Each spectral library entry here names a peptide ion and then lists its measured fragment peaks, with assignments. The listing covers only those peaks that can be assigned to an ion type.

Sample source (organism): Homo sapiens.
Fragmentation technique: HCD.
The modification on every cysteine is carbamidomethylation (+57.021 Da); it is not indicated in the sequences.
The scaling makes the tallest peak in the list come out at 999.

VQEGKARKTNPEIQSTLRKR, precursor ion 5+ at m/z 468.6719
175.120 97 <y1> / 211.108 55 <b2-NH3> / 228.135 82 <b2> / 380.745 73 <y6++> / 409.912 235 <y10+++> / 436.261 47 <y7-NH3++> / 444.773 237 <y7++> / 446.912 53 <b12+++>
501.316 544 <y8++> / 524.305 318 <y13+++> / 547.805 63 <b10-H2O++> / 548.300 78 <b10-NH3++> / 556.817 999 <b10++> / 565.836 111 <y9++> / 600.020 68 <y15+++> / 614.363 173 <y10++>
661.727 97 <y17+++> / 669.858 48 <b12++>
Estimated confidence: very high

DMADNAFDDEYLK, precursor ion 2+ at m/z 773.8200
120.082 48 <imm F> / 129.103 55 <y1-H2O> / 136.076 125 <imm Y> / 147.113 175 <y1> / 219.081 999 <a2> / 247.076 804 <b2> / 260.197 148 <y2> / 301.115 135 <ADN internal>
318.113 197 <b3> / 372.153 45 <ADNA internal> / 423.260 157 <y3> / 433.139 112 <b4> / 530.154 128 <b5-NH3> / 552.303 127 <y4> / 601.193 78 <b6-NH3> / 618.222 117 <b6>
667.333 240 <y5> / 782.354 412 <y6> / 929.425 811 <y7> / 1000.467 316 <y8> / 1097.482 41 <y9-NH3> / 1114.513 293 <y9> / 1212.523 50 <y10-NH3> / 1229.536 380 <y10>
1300.574 351 <y11>
Estimated confidence: very high

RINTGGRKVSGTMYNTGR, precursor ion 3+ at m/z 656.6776
136.077 94 <imm Y> / 300.172 111 <b6++> / 333.193 90 <y3> / 429.214 145 <y4-H2O> / 447.233 441 <y4> / 543.262 138 <y10++> / 598.305 127 <y11-H2O++> / 607.308 464 <y11++>
610.300 999 <y5> / 741.341 435 <y6> / 842.395 117 <y7> / 868.948 97 <b16++> / 899.405 428 <y8> / 968.452 103 <y9-H2O> / 986.443 819 <y9> / 1067.503 117 <y10-H2O>
1085.518 760 <y10>
Estimated confidence: high

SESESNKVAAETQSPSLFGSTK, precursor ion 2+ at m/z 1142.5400
129.102 154 <y1-H2O> / 217.081 137 <b2> / 248.159 73 <y2> / 304.112 67 <b3> / 335.192 122 <y3> / 374.202 77 <y4-H2O> / 392.213 408 <y4> / 415.142 70 <b4-H2O>
539.280 309 <y5> / 616.216 70 <b6-H2O> / 634.230 83 <b6> / 652.362 71 <y6> / 739.389 82 <y7> / 745.299 72 <b7-NH3> / 762.319 211 <b7> / 833.392 103 <a8>
836.449 692 <y8> / 843.386 230 <b8-H2O> / 844.373 165 <b8-NH3> / 861.392 721 <b8> / 923.478 450 <y9> / 926.466 110 <y18++> / 932.428 374 <b9> / 1003.466 201 <b10>
1034.510 261 <y20++> / 1051.540 138 <y10> / 1132.512 179 <b11> / 1133.542 458 <prec-H2O++> / 1152.583 469 <y11> / 1281.631 362 <y12> / 1352.663 474 <y13> / 1361.608 115 <b13>
1423.702 999 <y14> / 1448.631 124 <b14> / 1522.769 449 <y15> / 1650.854 99 <y16> / 1892.882 84 <b18>
Estimated confidence: high

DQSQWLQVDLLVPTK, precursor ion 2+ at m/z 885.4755
147.113 44 <y1> / 159.092 21 <imm W> / 199.107 36 <PT internal> / 216.098 86 <a2> / 227.066 75 <b2-NH3> / 230.151 26 <y2-H2O> / 244.093 300 <b2> / 248.160 111 <y2>
313.114 33 <b3-H2O> / 327.203 71 <y3-H2O> / 331.125 73 <b3> / 342.204 21 <DLL internal> / 345.214 999 <y3> / 402.176 42 <SQW internal> / 441.174 117 <b4-H2O> / 441.271 40 <VDLL internal>
442.158 26 <b4-NH3> / 444.279 185 <y4> / 456.248 22 <LQVD internal> / 459.184 99 <b4> / 617.268 42 <a5> / 645.260 185 <b5> / 670.454 40 <y6> / 758.348 36 <b6>
785.476 88 <y7> / 1012.608 243 <y9> / 1125.687 266 <y10> / 1311.768 205 <y11>
Estimated confidence: very high